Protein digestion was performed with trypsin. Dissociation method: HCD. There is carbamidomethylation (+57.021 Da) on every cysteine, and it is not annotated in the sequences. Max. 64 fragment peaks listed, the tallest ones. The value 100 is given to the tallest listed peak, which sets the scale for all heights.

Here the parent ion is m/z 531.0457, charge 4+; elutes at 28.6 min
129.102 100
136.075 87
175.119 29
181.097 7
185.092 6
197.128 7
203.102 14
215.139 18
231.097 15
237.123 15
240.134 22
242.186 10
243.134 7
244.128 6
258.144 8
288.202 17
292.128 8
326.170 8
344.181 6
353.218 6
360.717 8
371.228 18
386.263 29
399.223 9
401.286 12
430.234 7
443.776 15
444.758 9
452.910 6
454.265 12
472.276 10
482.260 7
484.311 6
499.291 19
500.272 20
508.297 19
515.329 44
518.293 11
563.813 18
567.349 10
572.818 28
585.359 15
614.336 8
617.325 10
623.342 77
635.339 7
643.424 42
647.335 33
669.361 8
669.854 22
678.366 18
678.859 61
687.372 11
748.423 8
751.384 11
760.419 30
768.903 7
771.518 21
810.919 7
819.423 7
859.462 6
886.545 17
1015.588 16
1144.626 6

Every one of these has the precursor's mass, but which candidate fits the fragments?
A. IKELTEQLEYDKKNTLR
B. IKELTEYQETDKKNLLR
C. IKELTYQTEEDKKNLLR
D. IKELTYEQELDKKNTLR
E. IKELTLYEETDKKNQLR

C, IKELTYQTEEDKKNLLR. Count of matched b and y ions: 8 for A, 15 for B, 22 for C, 10 for D and 8 for E.

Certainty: near certain
Peak assignments:
175.119 → y1
288.202 → y2
401.286 → y3
515.329 → y4
643.424 → y5
771.518 → y6
386.263 → y6++
886.545 → y7
443.776 → y7++
1015.588 → y8
508.297 → y8++
1144.626 → y9
572.818 → y9++
623.342 → y10++
687.372 → y11++
768.903 → y12++
819.423 → y13++
242.186 → b2
371.228 → b3
484.311 → b4
585.359 → b5
748.423 → b6
499.291 → y8-H2O++
563.813 → y9-H2O++
614.336 → y10-H2O++
678.366 → y11-H2O++
678.859 → y11-NH3++
810.919 → y13-NH3++
353.218 → b3-H2O
567.349 → b5-H2O
859.462 → b7-NH3
430.234 → b7-NH3++
197.128 → int. LT-H2O
203.102 → int. TE-CO
215.139 → int. LT
231.097 → int. TE
240.134 → int. KE-H2O
243.134 → int. EL
244.128 → int. DK
258.144 → int. KE
292.128 → int. YQ
326.170 → int. ELT-H2O
344.181 → int. ELT
472.276 → int. KELT
136.075 → immonium Y